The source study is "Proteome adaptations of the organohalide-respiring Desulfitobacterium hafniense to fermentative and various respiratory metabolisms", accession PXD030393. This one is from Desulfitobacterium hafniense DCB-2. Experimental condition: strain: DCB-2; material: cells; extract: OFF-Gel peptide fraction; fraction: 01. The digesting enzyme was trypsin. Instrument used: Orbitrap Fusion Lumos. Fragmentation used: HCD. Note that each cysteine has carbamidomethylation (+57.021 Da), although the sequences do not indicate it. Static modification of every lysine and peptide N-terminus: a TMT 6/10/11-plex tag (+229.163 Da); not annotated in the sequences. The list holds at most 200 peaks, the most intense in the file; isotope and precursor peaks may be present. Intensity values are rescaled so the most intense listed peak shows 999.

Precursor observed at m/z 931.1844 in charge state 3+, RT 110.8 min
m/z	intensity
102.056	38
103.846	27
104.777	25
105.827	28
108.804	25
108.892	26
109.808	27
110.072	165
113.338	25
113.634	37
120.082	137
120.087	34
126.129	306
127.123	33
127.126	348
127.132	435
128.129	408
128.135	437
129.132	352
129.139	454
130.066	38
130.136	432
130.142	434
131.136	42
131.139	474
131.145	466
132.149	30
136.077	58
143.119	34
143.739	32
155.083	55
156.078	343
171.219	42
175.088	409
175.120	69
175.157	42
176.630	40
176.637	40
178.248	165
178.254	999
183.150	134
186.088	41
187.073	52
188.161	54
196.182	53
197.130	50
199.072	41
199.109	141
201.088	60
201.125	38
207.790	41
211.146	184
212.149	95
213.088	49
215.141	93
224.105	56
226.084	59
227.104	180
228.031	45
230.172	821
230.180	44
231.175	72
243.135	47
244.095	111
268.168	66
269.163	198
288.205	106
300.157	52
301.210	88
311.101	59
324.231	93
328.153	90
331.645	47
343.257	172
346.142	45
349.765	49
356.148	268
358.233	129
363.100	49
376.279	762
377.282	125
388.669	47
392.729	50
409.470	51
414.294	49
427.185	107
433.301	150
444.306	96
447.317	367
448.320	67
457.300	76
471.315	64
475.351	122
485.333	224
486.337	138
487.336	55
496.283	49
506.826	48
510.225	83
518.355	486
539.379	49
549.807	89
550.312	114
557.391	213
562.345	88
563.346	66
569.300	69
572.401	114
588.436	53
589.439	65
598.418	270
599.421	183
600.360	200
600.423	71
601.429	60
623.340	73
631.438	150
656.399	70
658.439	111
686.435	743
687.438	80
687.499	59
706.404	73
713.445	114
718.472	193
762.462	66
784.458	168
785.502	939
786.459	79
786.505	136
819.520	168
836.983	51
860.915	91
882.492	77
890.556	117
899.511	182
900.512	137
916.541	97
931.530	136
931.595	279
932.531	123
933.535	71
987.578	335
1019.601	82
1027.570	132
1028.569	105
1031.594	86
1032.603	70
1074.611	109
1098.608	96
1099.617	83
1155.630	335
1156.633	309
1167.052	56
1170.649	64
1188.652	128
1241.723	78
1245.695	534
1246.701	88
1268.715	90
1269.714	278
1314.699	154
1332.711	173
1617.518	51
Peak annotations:
785.502,b5
230.172,intact tag
376.279,y1
686.435,b4
1245.695,y10
518.355,y3
131.139,tag reporter
131.145,tag reporter
129.139,tag reporter
128.135,tag reporter
127.132,tag reporter
130.142,tag reporter
130.136,tag reporter
128.129,tag reporter
447.317,y2
129.132,tag reporter
127.126,tag reporter
987.578,b6
126.129,tag reporter
356.148,internal-PEE
557.391,b3
718.472,y5
1332.711,b10
343.257,b1
819.520,y6
1314.699,b10-H2O
631.438,y4
786.505,b5 isotope
1188.652,b8
377.282,y1 isotope
890.556,y7
658.439,a4
1074.611,b7
427.185,internal-PEEA
444.306,b2
328.153,internal-TPE
1246.701,y10 isotope
1019.601,y8
687.438,b4 isotope
231.175,intact tag isotope
448.320,y2 isotope
1170.649,b8-H2O
539.379,b3-H2O
131.136,tag reporter
102.056,imm. E
127.123,tag reporter
132.149,tag reporter isotope
Rank 1: LTLEVW[Oxidation]SNGSITPEEATSLAAK, probability 90%
Elemental formula: C118[13C]8H205N27[15N]2O41; Theoretical neutral mass: 2790.5057 Da; Precursor mass error: +9.2 ppm; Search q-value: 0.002